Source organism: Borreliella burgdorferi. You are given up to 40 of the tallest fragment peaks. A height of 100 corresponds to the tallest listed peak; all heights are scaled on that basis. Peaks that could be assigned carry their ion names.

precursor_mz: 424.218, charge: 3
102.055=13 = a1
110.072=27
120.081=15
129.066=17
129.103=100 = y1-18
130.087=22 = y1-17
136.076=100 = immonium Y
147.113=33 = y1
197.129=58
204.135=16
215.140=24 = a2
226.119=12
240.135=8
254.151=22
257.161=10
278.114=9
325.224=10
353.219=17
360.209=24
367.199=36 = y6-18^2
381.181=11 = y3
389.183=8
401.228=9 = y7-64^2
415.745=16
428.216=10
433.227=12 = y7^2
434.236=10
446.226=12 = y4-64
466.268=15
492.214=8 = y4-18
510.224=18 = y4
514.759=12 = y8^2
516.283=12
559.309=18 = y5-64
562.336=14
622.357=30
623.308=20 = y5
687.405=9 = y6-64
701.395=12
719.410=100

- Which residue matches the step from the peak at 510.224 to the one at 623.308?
  Spacing 113.084 -> leucine or isoleucine (L/I), residue mass 113.084.

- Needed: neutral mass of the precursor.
  Take the m/z, subtract 1.00728, multiply what remains by 3, and you get 1269.632 Da.

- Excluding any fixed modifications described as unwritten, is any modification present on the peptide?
  Yes. Mods: oxidation on M9.

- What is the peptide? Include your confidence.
  EIYNKIESM[+15.9949]K - 0.99

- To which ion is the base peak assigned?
  m/z 136.076 is identified as immonium Y, representing the immonium ion of tyrosine.